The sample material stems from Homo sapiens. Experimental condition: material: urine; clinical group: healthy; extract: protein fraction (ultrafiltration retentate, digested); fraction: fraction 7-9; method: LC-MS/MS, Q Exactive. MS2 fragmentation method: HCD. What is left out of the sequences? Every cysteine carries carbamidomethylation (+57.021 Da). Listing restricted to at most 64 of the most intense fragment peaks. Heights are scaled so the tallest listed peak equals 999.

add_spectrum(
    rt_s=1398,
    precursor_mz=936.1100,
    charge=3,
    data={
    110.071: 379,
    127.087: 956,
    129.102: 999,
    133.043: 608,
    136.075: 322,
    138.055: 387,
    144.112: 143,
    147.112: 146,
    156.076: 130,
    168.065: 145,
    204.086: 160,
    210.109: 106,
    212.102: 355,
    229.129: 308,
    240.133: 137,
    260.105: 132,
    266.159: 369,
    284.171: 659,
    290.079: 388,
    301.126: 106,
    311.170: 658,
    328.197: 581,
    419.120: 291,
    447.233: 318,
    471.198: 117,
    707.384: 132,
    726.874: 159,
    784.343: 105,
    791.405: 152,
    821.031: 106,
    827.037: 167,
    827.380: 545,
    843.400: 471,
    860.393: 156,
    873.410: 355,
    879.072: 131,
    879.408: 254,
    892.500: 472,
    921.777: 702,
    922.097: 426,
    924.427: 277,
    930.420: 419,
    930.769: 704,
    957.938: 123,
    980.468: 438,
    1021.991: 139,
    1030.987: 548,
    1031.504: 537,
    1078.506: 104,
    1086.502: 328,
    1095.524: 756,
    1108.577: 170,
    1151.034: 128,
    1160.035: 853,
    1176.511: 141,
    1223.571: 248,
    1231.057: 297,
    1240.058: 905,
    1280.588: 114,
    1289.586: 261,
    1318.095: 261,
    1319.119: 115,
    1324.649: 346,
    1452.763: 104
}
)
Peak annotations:
y1: 147.112
y2: 284.171
y3: 447.233
y5: 707.384
y7: 892.500
y9: 1108.577
y11: 1324.649
y12++: 726.874
y13++: 791.405
y17++: 980.468
y18++: 1030.987
y19++: 1095.524
y20++: 1160.035
y21++: 1240.058
y21+++: 827.037
y22++: 1289.586
y23++: 1318.095
y23+++: 879.072
b2: 229.129
b3: 328.197
y1-H2O: 129.102
y2-H2O: 266.159
y18-H2O++: 1021.991
y19-H2O++: 1086.502
y20-H2O++: 1151.034
y21-H2O++: 1231.057
y22-H2O++: 1280.588
b2-NH3: 212.102
b3-NH3: 311.170
b4-NH3: 471.198
a1: 144.112
parent-NH3+++: 930.420
VC internal: 260.105
CE internal: 290.079
YH internal: 301.126
CEE internal: 419.120
H immonium: 110.071
C(cam) immonium: 133.043
Y immonium: 136.075
y23+++ isotope: 879.408
Suggested sequence: (carb)-KGVCEETSGAYEKTDTDGKFLYHK 0.70; else K(carb)GVCEETSGAYEKTDTDGKFLYHK 0.20
The site of the modification is ambiguous.
Organism: Homo sapiens
Precursor neutral mass: 2805.308 Da